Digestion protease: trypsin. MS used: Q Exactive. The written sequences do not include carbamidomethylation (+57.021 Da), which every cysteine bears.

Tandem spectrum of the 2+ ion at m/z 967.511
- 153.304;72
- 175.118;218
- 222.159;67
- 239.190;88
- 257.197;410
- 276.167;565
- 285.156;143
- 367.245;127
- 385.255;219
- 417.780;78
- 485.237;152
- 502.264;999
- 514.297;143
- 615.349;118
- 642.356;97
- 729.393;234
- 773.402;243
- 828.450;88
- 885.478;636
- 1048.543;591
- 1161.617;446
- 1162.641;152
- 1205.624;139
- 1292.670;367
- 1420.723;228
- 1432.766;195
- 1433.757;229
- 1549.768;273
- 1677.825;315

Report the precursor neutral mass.
Take the m/z, subtract 1.00728, multiply what remains by 2, and you get 1933.007 Da.

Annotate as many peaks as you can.
175.118 is y1, 276.167 is y2, 502.264 is y4, 615.349 is y5, 729.393 is y6, 828.450 is y7, 885.478 is y8, 1048.543 is y9, 1161.617 is y10, 1292.670 is y11, 1420.723 is y12, 1549.768 is y13, 1677.825 is y14, 257.197 is b2, 385.255 is b3, 514.297 is b4, 642.356 is b5, 773.402 is b6, 1205.624 is b10, 1432.766 is b12, 485.237 is y4-NH3, 239.190 is b2-H2O, 367.245 is b3-H2O, 1433.757 is b12 isotope

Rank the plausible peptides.
KKQEQMLYGVNIPETR (firm)